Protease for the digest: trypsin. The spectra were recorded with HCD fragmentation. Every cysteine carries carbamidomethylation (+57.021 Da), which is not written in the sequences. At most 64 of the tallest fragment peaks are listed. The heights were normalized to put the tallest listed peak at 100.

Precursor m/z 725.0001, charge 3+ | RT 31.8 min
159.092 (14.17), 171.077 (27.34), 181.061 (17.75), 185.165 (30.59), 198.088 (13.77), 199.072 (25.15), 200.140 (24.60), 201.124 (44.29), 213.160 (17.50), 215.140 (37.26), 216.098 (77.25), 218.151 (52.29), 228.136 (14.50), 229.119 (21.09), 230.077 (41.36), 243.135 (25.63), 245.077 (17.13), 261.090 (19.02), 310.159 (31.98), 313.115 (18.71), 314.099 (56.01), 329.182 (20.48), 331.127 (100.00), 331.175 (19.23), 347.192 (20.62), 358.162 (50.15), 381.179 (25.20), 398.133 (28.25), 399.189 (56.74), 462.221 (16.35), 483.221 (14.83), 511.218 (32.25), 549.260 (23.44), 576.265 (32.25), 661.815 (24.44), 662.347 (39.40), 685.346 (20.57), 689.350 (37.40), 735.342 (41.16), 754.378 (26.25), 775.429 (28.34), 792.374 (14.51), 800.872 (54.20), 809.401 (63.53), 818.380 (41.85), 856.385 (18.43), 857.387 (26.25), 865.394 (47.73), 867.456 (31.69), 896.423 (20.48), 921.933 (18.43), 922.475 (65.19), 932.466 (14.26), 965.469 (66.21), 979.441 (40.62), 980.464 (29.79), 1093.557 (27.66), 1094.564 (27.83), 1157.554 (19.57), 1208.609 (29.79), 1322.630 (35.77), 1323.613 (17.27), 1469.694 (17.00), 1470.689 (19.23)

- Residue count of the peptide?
  Residues: 18.

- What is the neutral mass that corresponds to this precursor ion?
  2171.978 Da, obtained as 3 × (m/z − 1.00728).

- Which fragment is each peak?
  218.151 → y2+ +AK
347.192 → y3+ +E
462.221 → y4+ +D
576.265 → y5+ +N
689.350 → y6+ +L
818.380 → y7+ +E
965.469 → y8+ +F
1093.557 → y9+ +K
1322.630 → y11+ +ND
661.815 → y11++
1469.694 → y12+ +F
735.342 → y12++
800.872 → y13++ +M
865.394 → y14++ +E
921.933 → y15++ +L
979.441 → y16++ +D
216.098 → b2+ +TN
331.127 → b3+ +D
856.385 → b14++
200.140 → y2-H2O+
201.124 → y2-NH3+
329.182 → y3-H2O+
198.088 → b2-H2O+
199.072 → b2-NH3+
313.115 → b3-H2O+
314.099 → b3-NH3+
215.140 → internal LE-CO
228.136 → internal LN
229.119 → internal DL
230.077 → internal ND
243.135 → internal LE
245.077 → internal DE
261.090 → internal EM
358.162 → internal DLE
1094.564 → y9+ isotope
1470.689 → y12+ isotope

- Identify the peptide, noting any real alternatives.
  TNDLEMFNDKFELNDEAK (confidence 0.99)

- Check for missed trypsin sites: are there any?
  1, on the C-terminal side of K10.

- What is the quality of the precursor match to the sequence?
  The expected m/z is 724.9966, making the error +4.8 ppm.

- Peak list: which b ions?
  b2, b3 and b14.

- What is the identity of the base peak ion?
  mz=331.127; ion=b3+; description=the first 3 residues (TND), charge 1+